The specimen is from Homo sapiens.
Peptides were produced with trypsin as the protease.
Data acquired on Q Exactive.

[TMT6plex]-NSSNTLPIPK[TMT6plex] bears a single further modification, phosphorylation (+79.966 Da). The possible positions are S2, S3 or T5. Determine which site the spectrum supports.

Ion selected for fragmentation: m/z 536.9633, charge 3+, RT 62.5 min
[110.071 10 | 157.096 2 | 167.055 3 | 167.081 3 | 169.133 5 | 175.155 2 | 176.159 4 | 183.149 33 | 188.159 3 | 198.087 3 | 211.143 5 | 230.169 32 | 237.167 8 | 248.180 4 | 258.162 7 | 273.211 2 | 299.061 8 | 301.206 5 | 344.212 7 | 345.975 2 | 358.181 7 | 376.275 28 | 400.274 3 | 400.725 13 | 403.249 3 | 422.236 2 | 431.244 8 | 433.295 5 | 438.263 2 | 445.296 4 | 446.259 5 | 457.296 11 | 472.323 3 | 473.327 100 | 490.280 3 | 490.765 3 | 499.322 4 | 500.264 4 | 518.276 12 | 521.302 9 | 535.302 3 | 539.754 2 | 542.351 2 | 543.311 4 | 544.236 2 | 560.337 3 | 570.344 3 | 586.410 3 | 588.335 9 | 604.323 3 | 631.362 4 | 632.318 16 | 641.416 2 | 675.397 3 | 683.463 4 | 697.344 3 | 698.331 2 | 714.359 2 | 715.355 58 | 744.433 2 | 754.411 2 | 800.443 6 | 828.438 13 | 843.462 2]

Assigned site T5: [TMT6plex]-NSSNT[Phospho]LPIPK[TMT6plex]. For b3+ at 518.276 and b4+ at 632.318, T5 gives a match and placement on S3 gives none. The modification must be on T5, not on S2, to fit b2+ at 431.244, b3+ at 518.276 and b4+ at 632.318.

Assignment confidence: 99%
Ions assigned: internal LP-CO (183.149), internal LP (211.143), tag ion (230.169), y2++ (237.167), b1+ (344.212), y1+ (376.275), a2+ (403.249), b2+ (431.244), y2+ (473.327), a3+ (490.280), b3-H2O+ (500.264), b3+ (518.276), y3+ (586.410), a4+ (604.323), b4+ (632.318), y4+ (683.463), b5-H3PO4+ (715.355), b6-H3PO4+ (828.438)